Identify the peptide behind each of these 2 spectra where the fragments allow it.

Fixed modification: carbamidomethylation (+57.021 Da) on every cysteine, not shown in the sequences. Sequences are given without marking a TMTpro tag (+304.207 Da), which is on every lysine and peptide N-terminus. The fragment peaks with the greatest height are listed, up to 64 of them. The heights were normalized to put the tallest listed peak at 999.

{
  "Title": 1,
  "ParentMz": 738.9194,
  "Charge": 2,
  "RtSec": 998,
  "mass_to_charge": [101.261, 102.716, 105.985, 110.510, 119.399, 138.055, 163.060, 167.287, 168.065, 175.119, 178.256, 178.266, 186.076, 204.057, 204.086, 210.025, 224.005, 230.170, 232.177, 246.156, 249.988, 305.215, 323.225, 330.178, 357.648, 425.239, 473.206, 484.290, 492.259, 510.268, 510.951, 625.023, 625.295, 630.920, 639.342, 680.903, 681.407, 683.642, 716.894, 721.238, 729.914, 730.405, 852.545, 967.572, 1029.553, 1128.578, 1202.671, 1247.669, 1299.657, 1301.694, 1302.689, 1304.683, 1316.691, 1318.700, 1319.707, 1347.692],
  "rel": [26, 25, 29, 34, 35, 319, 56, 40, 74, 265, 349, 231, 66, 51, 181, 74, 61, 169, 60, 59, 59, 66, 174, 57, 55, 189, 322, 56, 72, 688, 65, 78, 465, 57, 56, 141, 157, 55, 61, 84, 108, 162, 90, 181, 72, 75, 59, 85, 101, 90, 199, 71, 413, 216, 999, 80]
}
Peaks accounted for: 175.119 y(1)+ | 246.156 y(2)+ | 510.268 y(4)+ | 625.295 y(5)+ | 852.545 b(2)+ | 967.572 b(3)+ | 330.178 y(3)-NH3+ | 492.259 y(4)-H2O+ | 729.914 precursor-H2O++ | 730.405 precursor-NH3++ | 305.215 intact tag
Interpretation: KDDYTAR (confidence 80%) / other (confidence 20%)

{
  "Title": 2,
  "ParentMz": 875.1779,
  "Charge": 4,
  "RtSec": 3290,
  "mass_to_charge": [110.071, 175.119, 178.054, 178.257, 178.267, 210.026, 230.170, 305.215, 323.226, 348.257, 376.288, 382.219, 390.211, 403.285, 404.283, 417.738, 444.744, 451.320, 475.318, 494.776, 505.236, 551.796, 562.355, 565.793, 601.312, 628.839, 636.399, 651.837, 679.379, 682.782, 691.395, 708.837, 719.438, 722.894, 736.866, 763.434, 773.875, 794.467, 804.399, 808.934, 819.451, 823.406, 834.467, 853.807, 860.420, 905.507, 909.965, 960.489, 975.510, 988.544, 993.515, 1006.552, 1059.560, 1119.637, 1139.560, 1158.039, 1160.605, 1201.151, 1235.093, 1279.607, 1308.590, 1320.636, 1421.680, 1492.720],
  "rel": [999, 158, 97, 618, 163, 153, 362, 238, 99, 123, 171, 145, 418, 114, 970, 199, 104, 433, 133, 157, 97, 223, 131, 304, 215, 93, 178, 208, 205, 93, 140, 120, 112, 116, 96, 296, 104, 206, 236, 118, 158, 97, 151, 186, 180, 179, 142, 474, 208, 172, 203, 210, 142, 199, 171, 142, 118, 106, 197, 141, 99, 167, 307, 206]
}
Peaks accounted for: 451.320 y(1)+ | 636.399 y(3)+ | 794.467 y(5)+ | 1139.560 y(8)+ | 404.283 b(1)+ | 763.434 b(4)+ | 834.467 b(5)+ | 905.507 b(6)+ | 1006.552 b(7)+ | 1119.637 b(8)+ | 679.379 b(10)++ | 722.894 b(11)++ | 808.934 b(13)++ | 909.965 b(15)++ | 562.355 y(2)-NH3+ | 719.438 y(4)-H2O+ | 1279.607 y(10)-CH4SO+ | 988.544 b(7)-H2O+ | 376.288 a(1)+ | 110.071 H immonium | 305.215 intact tag
Interpretation: VPFDAATLHTSTAMAAQHGM[Oxidation]DDDGTGQK (confidence 80%) / VPFDAATLHTSTAM[Oxidation]AAQHGMDDDGTGQK (confidence 15%)

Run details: This one is from Mus musculus. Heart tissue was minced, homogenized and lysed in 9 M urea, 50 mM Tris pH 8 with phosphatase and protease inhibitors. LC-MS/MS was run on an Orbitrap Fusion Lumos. Experimental condition: material: heart. Protease for the digest: trypsin. Instrument: Orbitrap Fusion Lumos; fragmentation: HCD.